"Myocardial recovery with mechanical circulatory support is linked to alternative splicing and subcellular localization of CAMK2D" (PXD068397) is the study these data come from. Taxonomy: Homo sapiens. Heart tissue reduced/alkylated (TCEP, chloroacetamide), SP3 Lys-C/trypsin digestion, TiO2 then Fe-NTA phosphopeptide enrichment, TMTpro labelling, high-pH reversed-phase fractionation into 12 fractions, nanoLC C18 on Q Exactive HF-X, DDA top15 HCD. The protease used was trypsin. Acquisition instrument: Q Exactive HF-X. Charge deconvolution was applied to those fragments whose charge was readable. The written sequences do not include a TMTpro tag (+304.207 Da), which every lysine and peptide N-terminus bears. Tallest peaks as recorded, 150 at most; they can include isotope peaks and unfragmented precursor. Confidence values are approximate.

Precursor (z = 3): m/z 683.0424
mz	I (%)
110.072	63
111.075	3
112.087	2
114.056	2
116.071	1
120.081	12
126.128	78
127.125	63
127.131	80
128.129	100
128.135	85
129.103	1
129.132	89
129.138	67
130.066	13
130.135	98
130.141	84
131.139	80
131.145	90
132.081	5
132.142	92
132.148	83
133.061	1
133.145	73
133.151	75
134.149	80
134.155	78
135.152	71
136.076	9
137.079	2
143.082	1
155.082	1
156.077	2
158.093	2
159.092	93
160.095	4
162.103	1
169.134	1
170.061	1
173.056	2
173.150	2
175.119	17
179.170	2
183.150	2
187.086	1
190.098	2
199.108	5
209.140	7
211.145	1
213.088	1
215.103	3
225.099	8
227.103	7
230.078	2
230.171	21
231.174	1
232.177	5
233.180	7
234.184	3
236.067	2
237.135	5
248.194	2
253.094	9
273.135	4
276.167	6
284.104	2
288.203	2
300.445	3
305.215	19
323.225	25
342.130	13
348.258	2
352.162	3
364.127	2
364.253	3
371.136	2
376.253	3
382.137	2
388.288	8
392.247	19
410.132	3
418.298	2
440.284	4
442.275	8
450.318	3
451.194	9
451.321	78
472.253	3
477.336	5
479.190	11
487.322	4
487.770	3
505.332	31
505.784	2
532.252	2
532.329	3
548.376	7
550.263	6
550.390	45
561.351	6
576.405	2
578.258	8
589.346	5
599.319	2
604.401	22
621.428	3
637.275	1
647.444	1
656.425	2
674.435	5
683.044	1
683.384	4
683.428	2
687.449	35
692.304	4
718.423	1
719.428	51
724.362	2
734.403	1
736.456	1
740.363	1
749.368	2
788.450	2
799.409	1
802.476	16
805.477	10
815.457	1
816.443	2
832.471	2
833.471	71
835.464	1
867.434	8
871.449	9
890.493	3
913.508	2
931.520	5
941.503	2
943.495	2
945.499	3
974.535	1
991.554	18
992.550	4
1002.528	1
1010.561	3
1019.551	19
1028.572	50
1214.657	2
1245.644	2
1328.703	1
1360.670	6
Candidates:
  SIVDNWPEN(deam)HVK - very high
Monoisotopic mass: 2046.1031 Da | Precursor error: +1.1 ppm | Share of listed intensity explained: 88% | Bond coverage: 11 of 11 | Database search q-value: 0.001 | Source protein: NAD-dependent malic enzyme, mitochondrial (ME2, P23368) | Protein positions: 145-156 | Protein's organism: Homo sapiens | Order not shown by the fragments: none
Assignments: 128.129 (reporter ion) | 130.135 (reporter ion) | 159.092 (imm(W)) | 132.142 (reporter ion) | 131.145 (reporter ion) | 129.132 (reporter ion) | 128.135 (reporter ion) | 130.141 (reporter ion) | 132.148 (reporter ion) | 134.149 (reporter ion) | 127.131 (reporter ion) | 131.139 (reporter ion) | 451.321 (y1) | 134.155 (reporter ion) | 126.128 (reporter ion) | 133.151 (reporter ion) | 133.145 (reporter ion) | 135.152 (reporter ion) | 833.471 (b5) | 129.138 (reporter ion) | 127.125 (reporter ion) | 110.072 (imm(H)) | 719.428 (b4) | 1028.572 (y6) | 550.390 (y2) | 687.449 (y3) | 505.332 (b2) | 604.401 (b3) | 392.247 (b1) | 305.215 (whole tag) | 1019.551 (b6) | 991.554 (a6) | 802.476 (y4) | 342.130 (internal PEN(deam)) | 479.190 (internal PEN(deam)H) | 805.477 (a5) | 253.094 (internal N(deam)H) | 578.258 (internal PEN(deam)HV) | 225.099 (internal N(deam)H-CO) | 227.103 (internal PE) | 209.140 (internal HV-CO) | 1360.670 (b9) | 931.520 (y5) | 477.336 (a2) | 237.135 (internal HV) | 199.108 (internal PE-CO) | 160.095 (imm(W) iso1) | 487.322 (b2-H2O) | 992.550 (a6 iso1) | 111.075 (imm(H) iso1) | 1010.561 (y6-H2O) | 364.253 (a1) | 352.162 (internal N(deam)HV) | 215.103 (internal VD) | 505.784 (y6-H2O²⁺) | 382.137 (internal EN(deam)H) | 599.319 (y7-NH3²⁺) | 913.508 (y5-H2O) | 230.078 (internal DN) | 1245.644 (b8) | 749.368 (b10²⁺) | 576.405 (a3) | 1214.657 (y7) | 364.127 (internal EN(deam)H-H2O) | 816.443 (b5-NH3) | 815.457 (b5-H2O) | 683.044 (p³⁺) | 1002.528 (b6-NH3) | 1328.703 (y8) | 740.363 (b10-H2O²⁺)